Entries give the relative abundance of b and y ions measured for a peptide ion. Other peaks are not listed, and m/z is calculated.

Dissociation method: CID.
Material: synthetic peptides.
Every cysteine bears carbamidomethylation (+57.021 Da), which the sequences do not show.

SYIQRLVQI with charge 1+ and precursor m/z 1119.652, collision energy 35
[
• (364.187 180) b3+
• (492.245 60) b4+
• (628.414 130) y5+
• (648.346 699) b5+
• (756.473 130) y6+
• (761.430 250) b6+
• (860.499 480) b7+
• (869.557 100) y7+
• (988.557 999) b8+
• (1032.620 50) y8+
]

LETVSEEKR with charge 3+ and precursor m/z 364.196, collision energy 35
[
• (175.119 20) y1+
• (216.632 50) y3++
• (243.134 290) b2+
• (303.214 30) y2+
• (324.669 50) y5++
• (344.182 30) b3+
• (374.203 30) y6++
• (424.727 999) y7++
• (432.257 20) y3+
• (489.249 400) y8++
• (648.331 30) y5+
]

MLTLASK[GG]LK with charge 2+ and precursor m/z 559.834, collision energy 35
[
• (245.132 230) b2+
• (260.197 190) y2+
• (295.187 20) y4++
• (330.706 40) y5++
• (346.180 250) b3+
• (387.248 30) y6++
• (430.239 70) b7++
• (437.771 310) y7++
• (459.264 200) b4+
• (486.781 100) b8++
• (494.313 190) y8++
• (502.335 799) y3+
• (530.301 350) b5+
• (589.367 719) y4+
• (617.333 150) b6+
• (660.404 909) y5+
• (773.488 420) y6+
• (859.471 170) b7+
• (874.536 999) y7+
• (972.555 290) b8+
• (987.620 30) y8+
]